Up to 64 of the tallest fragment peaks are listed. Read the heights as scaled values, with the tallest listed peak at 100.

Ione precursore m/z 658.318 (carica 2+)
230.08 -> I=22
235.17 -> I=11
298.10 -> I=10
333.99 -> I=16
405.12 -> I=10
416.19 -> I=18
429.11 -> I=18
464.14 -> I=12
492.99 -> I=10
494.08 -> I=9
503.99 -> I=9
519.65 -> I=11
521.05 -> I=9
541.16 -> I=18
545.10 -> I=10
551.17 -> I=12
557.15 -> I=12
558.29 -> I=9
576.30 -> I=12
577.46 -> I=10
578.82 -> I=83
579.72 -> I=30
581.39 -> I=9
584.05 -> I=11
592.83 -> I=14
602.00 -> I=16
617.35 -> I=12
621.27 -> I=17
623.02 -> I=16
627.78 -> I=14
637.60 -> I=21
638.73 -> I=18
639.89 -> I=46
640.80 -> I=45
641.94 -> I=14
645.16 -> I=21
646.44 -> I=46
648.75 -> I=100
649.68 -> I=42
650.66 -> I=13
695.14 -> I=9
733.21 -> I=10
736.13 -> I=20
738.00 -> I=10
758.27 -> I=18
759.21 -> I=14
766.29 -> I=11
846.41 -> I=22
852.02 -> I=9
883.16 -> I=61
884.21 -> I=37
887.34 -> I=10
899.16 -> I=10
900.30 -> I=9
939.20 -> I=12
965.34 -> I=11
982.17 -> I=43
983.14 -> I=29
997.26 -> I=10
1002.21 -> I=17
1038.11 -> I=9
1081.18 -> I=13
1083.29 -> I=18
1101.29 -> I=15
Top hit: YAVVFDAGSSGSR
Assignment confidence: 99%
PTMs: none
Molecular formula: C57H86N16O20
Theoretical neutral mass: 1314.6204 Da
Share of listed intensity explained: 24%
Bonds covered: 8 of 12
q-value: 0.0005
Protein match: Apyrase (KP509_07G042000, A0A8T2UG49)
Position in protein: 118-130
Taxon: Ceratopteris richardii
Order not fixed by the main ion series: Y1-A2, G11-R13
Annotated peaks:
333.99  b3
405.12  a4
492.99  y5
541.16  y11(2+)
621.27  y7
695.14  b6
736.13  y8
766.29  b7
883.16  y9
884.21  y9 isotope
982.17  y10
983.14  y10 isotope
997.26  b10
1081.18  y11

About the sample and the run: Sampled organism(s): Ceratopteris richardii. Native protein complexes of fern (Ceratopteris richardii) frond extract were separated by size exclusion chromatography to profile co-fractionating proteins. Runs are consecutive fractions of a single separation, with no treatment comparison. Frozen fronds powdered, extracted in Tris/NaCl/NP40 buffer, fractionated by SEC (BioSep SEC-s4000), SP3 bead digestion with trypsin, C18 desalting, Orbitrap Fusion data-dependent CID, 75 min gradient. The sample: run type: fraction series; material: frond extract; extract: native extract, size exclusion chromatography. Peptides were produced with trypsin as the protease. Source instrument: Orbitrap Fusion. Expect fragment mass errors of up to 0.5 m/z.